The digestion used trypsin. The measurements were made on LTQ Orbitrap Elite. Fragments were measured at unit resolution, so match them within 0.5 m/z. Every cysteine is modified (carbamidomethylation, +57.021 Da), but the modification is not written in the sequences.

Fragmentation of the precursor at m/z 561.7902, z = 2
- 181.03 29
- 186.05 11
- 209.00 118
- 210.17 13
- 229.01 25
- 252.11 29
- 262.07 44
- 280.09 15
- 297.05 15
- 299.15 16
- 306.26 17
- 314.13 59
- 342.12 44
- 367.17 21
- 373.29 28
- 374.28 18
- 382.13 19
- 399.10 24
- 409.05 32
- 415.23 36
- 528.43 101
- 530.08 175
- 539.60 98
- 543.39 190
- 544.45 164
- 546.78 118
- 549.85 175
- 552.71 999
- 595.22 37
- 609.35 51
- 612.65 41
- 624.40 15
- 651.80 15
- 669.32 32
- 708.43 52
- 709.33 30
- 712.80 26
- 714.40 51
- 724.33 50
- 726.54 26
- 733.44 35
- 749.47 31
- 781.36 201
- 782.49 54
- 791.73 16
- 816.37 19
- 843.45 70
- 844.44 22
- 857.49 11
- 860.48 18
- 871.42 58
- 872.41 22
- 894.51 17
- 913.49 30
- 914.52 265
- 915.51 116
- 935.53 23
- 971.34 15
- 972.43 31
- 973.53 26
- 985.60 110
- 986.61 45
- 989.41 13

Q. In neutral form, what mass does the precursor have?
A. The expression (m/z − 1.00728) × 2 evaluates to 1121.566 Da.

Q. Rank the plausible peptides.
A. HAAEGEIYTK(+4) 0.99

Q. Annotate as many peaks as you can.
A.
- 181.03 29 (?)
- 186.05 11 (?)
- 209.00 118 (b2)
- 210.17 13 (?)
- 229.01 25 (?)
- 252.11 29 (?)
- 262.07 44 (b3-H2O)
- 280.09 15 (?)
- 297.05 15 (?)
- 299.15 16 (?)
- 306.26 17 (?)
- 314.13 59 (?)
- 342.12 44 (?)
- 367.17 21 (?)
- 373.29 28 (?)
- 374.28 18 (?)
- 382.13 19 (?)
- 399.10 24 (?)
- 409.05 32 (?)
- 415.23 36 (y3)
- 528.43 101 (y4)
- 530.08 175 (?)
- 539.60 98 (?)
- 543.39 190 (?)
- 544.45 164 (?)
- 546.78 118 (?)
- 549.85 175 (?)
- 552.71 999 (prec-H2O^2)
- 595.22 37 (b6)
- 609.35 51 (?)
- 612.65 41 (?)
- 624.40 15 (?)
- 651.80 15 (?)
- 669.32 32 (?)
- 708.43 52 (b7)
- 709.33 30 (b7 isotope)
- 712.80 26 (?)
- 714.40 51 (y6)
- 724.33 50 (?)
- 726.54 26 (?)
- 733.44 35 (?)
- 749.47 31 (?)
- 781.36 201 (?)
- 782.49 54 (?)
- 791.73 16 (?)
- 816.37 19 (?)
- 843.45 70 (?)
- 844.44 22 (?)
- 857.49 11 (?)
- 860.48 18 (?)
- 871.42 58 (b8)
- 872.41 22 (b8 isotope)
- 894.51 17 (?)
- 913.49 30 (?)
- 914.52 265 (y8)
- 915.51 116 (y8 isotope)
- 935.53 23 (?)
- 971.34 15 (?)
- 972.43 31 (b9)
- 973.53 26 (?)
- 985.60 110 (y9)
- 986.61 45 (y9 isotope)
- 989.41 13 (?)